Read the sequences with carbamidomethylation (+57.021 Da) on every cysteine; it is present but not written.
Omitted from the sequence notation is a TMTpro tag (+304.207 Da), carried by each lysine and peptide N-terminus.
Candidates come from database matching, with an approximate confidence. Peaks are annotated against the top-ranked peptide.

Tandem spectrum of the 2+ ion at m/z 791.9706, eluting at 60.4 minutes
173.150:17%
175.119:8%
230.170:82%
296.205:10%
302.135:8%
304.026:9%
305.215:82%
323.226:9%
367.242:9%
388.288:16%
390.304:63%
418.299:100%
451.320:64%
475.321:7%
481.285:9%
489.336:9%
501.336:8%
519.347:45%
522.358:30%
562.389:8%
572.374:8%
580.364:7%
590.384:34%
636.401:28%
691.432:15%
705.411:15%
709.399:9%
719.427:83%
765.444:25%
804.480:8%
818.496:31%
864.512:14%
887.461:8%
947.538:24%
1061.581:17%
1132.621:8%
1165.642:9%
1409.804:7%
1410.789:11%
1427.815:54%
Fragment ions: 302.135 is int TAE | 305.215 is cleaved tag | 390.304 is a1 | 418.299 is b1 | 451.320 is y1 | 501.336 is b2-H2O | 519.347 is b2 | 522.358 is y2 | 562.389 is a3 | 572.374 is b3-H2O | 590.384 is b3 | 636.401 is y3 | 691.432 is a4 | 719.427 is b4 | 765.444 is y4 | 818.496 is b5 | 864.512 is y5 | 947.538 is b6 | 1061.581 is b7 | 1132.621 is b8 | 1165.642 is y8
Proposed peptide: LTAEVENAK
Assignment confidence: almost certain, 99%
Molecular formula: C57[13C]14H121N13[15N]4O22
Precursor mass error: +2.7 ppm
Share of listed intensity explained: 70%
Bond coverage: 8 of 8
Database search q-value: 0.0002

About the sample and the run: Source species: Rattus norvegicus. Sample details: strain: Wistar (RjHan:WI), male; material: liver; fraction: 1. The proteins were cleaved with trypsin. These are HCD spectra acquired on Q Exactive HF.